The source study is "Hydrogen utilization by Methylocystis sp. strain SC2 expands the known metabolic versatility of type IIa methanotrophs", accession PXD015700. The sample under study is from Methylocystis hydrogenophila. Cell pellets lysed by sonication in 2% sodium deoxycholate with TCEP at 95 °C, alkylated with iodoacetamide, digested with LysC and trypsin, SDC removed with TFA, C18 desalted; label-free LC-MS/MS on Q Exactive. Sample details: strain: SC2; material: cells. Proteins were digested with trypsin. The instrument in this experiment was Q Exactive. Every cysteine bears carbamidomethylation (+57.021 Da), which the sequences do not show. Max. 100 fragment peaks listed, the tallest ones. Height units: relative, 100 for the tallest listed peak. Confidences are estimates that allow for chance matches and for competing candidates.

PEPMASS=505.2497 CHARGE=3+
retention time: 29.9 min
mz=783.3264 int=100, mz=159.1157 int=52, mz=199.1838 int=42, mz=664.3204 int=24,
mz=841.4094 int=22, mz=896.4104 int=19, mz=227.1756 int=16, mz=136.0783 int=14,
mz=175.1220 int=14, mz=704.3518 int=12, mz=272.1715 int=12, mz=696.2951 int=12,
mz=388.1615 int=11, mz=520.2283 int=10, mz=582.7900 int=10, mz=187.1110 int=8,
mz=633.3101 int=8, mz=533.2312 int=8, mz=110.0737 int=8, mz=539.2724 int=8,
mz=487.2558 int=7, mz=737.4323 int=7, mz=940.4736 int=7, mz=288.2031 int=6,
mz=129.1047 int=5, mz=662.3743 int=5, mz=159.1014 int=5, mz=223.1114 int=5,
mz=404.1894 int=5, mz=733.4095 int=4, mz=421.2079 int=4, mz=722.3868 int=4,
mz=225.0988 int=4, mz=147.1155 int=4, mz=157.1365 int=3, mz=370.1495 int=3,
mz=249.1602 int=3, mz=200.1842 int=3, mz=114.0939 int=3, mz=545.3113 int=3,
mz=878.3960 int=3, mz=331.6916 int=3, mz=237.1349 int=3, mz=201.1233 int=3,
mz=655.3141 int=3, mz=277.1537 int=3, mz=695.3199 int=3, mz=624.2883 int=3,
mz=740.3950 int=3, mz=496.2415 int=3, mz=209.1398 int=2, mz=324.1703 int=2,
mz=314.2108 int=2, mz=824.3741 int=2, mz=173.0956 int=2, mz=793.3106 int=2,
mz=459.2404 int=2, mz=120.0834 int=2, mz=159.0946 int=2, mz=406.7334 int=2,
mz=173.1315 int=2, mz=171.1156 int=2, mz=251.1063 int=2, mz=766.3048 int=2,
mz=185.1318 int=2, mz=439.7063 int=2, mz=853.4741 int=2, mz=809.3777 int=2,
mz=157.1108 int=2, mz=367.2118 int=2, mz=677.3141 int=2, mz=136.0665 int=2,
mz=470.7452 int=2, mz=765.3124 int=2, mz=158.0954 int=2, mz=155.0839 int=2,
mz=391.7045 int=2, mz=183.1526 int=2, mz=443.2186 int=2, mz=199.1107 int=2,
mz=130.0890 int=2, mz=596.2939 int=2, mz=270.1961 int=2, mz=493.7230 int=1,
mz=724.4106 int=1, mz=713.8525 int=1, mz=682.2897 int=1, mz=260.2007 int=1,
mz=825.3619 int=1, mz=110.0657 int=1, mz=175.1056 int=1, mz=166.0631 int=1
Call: SVYSHVHALGQCR
Confidence: 99%
Next best: n/a
Molecular formula: C64H100N22O19S
Mass error: +1.1 ppm
Explained intensity: 37%
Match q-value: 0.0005
Neutral mass: 1512.727 Da
Fragment ions: 110.0737 is imm(H) | 136.0783 is imm(Y) | 158.0954 is y1-NH3 | 159.1157 is a2 | 175.1220 is y1 | 187.1110 is b2 | 370.1495 is internal-YSH-H2O | 388.1615 is internal-YSH | 421.2079 is y7++ | 443.2186 is y11+++ | 470.7452 is y8++ | 520.2283 is y4 | 539.2724 is y9++ | 582.7900 is y10++ | 633.3101 is y5 | 655.3141 is b6-H2O | 664.3204 is y11++ | 704.3518 is y6 | 713.8525 is y12++ | 824.3741 is y7-NH3 | 841.4094 is y7 | 940.4736 is y8